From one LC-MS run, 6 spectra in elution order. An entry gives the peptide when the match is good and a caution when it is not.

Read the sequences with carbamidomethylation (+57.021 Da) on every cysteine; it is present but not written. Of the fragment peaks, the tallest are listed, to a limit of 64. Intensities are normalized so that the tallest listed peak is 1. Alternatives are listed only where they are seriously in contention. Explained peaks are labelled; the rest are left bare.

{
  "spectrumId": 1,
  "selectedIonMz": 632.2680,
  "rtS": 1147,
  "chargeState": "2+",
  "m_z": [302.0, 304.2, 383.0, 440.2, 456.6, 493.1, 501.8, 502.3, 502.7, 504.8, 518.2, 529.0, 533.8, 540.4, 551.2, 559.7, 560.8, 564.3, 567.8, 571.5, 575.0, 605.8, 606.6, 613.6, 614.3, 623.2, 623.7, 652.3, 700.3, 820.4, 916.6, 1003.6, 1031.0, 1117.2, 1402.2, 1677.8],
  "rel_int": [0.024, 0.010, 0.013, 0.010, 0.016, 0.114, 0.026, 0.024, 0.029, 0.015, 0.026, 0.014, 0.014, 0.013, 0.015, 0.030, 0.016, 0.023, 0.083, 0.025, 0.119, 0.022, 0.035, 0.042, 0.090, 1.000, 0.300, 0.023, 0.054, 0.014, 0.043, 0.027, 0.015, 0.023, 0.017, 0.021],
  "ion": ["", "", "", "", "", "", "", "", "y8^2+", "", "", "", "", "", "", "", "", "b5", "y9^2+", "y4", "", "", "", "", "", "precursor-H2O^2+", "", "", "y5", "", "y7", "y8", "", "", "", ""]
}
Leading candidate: EMSTDEMHRK
Reliability: 90%

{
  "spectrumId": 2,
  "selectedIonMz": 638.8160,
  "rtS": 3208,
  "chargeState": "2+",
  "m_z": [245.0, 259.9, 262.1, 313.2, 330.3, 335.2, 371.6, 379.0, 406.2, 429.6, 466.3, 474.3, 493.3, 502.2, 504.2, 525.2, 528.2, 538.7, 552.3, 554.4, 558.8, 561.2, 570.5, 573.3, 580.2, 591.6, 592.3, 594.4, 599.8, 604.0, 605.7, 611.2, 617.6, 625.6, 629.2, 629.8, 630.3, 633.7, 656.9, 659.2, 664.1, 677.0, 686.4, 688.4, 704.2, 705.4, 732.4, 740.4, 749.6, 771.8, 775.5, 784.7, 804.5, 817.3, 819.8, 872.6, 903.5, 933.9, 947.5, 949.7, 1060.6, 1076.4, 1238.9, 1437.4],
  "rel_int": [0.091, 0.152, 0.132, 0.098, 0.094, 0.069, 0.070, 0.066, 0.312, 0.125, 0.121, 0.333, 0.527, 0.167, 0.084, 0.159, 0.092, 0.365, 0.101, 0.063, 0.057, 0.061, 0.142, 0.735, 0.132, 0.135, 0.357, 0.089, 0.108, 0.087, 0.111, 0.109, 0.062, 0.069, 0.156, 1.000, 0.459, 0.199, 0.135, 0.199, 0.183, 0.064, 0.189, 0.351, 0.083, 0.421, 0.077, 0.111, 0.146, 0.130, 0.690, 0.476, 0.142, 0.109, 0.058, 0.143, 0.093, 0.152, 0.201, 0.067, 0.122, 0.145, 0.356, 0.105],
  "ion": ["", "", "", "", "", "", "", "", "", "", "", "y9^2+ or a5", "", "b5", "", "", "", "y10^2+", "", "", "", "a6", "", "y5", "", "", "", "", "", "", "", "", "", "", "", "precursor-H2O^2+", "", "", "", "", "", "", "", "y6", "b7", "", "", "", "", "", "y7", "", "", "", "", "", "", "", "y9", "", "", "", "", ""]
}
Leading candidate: SLETASDPESIK
Reliability: 85%

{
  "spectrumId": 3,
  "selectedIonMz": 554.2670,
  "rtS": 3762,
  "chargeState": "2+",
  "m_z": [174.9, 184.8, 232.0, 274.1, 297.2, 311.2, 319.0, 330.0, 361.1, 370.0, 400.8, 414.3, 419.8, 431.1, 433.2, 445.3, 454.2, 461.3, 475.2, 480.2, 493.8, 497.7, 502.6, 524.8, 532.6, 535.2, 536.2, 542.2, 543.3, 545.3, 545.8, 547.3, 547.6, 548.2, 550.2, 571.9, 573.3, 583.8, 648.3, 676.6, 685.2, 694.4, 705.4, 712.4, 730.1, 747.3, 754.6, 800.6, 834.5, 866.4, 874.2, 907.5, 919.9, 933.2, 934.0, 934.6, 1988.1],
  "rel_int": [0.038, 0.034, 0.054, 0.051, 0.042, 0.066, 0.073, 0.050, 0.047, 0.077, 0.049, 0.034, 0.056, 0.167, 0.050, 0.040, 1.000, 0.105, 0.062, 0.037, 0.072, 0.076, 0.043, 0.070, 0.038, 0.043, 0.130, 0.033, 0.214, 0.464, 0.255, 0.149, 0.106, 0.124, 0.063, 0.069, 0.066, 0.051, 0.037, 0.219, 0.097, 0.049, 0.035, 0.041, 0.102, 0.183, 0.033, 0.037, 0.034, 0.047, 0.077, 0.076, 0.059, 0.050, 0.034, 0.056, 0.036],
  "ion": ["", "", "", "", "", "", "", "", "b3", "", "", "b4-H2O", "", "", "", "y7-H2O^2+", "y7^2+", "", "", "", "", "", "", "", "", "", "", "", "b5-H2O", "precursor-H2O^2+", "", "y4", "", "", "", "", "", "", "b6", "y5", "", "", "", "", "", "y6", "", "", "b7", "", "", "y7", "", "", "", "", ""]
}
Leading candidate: LSCAESWVR
Reliability: 99%

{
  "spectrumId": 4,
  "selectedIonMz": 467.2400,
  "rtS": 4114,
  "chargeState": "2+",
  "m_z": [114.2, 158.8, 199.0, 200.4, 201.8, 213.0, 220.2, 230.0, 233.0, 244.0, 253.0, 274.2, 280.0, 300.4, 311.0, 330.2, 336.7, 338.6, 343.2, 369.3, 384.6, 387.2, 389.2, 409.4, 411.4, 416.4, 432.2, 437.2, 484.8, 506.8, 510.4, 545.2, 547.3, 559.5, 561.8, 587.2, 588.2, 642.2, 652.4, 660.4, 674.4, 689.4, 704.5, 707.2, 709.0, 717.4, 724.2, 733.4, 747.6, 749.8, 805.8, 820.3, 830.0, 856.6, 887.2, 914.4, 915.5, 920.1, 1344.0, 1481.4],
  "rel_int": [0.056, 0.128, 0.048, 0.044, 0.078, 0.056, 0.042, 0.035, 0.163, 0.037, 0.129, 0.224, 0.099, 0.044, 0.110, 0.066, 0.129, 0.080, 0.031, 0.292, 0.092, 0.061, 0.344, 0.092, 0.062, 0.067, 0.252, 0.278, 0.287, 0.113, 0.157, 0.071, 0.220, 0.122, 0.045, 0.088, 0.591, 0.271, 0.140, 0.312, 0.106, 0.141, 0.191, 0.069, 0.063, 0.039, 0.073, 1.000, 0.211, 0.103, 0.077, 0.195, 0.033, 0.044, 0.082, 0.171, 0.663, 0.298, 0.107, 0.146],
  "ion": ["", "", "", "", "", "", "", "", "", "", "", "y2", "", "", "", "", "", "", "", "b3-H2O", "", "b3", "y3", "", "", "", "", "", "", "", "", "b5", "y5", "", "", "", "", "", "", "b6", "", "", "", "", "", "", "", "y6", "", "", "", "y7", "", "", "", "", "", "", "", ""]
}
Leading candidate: LSWSADVR
Reliability: 70%

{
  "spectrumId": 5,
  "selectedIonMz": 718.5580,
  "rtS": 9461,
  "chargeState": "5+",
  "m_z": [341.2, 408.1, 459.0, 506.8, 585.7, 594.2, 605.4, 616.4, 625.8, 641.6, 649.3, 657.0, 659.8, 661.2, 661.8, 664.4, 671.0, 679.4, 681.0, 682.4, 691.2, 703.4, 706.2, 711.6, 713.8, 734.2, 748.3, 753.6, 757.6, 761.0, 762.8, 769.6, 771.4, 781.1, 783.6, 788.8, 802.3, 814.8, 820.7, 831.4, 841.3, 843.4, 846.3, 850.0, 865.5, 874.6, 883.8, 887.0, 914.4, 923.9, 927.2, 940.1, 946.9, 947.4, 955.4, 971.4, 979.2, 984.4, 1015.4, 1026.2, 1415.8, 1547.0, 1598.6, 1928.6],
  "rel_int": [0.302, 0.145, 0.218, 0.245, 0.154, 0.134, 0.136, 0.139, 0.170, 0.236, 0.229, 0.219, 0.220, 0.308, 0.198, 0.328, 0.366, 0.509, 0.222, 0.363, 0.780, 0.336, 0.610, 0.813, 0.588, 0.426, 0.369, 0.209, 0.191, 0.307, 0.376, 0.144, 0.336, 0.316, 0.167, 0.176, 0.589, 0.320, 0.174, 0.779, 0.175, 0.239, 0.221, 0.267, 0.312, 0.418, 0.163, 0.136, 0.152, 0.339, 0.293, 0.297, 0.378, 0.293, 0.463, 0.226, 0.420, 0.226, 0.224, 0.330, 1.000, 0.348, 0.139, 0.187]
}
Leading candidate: not identified

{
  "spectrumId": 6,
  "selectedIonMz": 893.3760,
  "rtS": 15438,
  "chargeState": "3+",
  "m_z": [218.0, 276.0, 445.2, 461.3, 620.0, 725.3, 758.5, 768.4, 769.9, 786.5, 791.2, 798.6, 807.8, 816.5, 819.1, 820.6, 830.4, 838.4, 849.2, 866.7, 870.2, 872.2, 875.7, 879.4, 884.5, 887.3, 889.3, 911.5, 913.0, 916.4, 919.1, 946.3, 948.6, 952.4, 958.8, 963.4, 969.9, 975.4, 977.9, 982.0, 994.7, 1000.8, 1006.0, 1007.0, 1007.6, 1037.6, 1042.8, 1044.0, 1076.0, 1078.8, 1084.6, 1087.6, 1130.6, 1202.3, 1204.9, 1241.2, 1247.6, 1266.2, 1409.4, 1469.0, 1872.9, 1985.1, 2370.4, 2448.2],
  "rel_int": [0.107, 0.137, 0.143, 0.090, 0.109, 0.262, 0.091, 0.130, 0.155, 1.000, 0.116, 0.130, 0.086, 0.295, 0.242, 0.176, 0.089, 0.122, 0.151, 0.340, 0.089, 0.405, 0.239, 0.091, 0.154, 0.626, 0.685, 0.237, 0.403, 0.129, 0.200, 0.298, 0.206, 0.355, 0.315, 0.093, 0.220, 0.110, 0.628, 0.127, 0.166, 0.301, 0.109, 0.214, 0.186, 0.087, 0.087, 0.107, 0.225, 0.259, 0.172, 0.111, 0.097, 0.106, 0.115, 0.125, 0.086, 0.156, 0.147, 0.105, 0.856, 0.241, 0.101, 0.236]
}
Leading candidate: none found

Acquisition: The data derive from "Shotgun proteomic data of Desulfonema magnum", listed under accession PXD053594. Species sampled: Desulfonema magnum str. Montpellier. Proteolysis: trypsin. Measured on Bruker Daltonics amaZon series. Expect fragment mass errors of up to 0.5 m/z.